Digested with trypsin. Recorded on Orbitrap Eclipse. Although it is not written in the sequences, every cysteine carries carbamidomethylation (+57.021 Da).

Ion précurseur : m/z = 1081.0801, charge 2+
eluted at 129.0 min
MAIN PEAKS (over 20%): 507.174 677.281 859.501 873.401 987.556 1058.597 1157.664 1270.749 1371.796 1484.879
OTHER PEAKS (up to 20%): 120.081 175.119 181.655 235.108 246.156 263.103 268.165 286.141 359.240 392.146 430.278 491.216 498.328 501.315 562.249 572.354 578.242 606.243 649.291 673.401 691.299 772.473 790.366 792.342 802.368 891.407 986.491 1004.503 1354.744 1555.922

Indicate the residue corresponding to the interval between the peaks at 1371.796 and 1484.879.
The observed gap, 113.083, agrees with the residue mass of leucine or isoleucine (L/I), 113.084.

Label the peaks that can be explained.
imm(F) at 120.081, y1 at 175.119, a2 at 235.108, y2 at 246.156, b2 at 263.103, int DVA at 286.141, y3 at 359.240, b3 at 392.146, y4 at 430.278, int FEDV at 491.216, y5 at 501.315, b4 at 507.174, y6 at 572.354, a5 at 578.242, b5 at 606.243, y7 at 673.401, b6 at 677.281, y8 at 772.473, b7 at 790.366, y9 at 859.501, b8-H2O at 873.401, b8 at 891.407, b9-H2O at 986.491, y10 at 987.556, b9 at 1004.503, y11 at 1058.597, y12 at 1157.664, y13 at 1270.749, y14 at 1371.796, y15 at 1484.879, y16 at 1555.922

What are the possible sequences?
DFEDVALTLVAQSVTAAALAR
How sure: 99%

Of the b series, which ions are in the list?
b2, b3, b4, b5, b6, b7, b8 and b9.

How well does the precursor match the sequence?
Calc. m/z 1081.0786, error +1.4 ppm.